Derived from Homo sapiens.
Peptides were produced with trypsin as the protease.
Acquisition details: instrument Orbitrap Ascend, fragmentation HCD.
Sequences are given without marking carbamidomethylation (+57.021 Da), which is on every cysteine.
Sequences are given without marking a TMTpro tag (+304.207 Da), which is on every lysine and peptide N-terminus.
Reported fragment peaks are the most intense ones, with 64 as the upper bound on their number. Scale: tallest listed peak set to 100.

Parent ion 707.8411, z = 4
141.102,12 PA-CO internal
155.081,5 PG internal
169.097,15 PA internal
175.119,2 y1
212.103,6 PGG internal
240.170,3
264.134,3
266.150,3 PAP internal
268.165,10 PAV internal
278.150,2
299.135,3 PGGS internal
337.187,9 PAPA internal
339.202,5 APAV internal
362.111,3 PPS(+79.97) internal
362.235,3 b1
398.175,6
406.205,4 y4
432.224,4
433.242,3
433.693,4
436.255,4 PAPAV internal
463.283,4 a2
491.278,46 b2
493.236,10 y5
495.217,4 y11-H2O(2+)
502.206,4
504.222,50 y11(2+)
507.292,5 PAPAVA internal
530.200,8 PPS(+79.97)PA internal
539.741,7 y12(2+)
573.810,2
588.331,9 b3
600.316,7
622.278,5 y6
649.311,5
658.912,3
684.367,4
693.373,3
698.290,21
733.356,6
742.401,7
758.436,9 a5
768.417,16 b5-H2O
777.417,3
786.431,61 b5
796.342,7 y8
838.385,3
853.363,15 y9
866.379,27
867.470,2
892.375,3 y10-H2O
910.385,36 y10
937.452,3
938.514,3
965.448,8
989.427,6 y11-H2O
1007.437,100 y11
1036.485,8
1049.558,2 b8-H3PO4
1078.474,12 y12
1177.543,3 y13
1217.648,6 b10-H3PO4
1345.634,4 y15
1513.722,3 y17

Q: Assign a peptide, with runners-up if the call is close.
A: GEPPTPPS(+79.97)PAPAPAVAPGGSSESSSGR
Match probability: 95%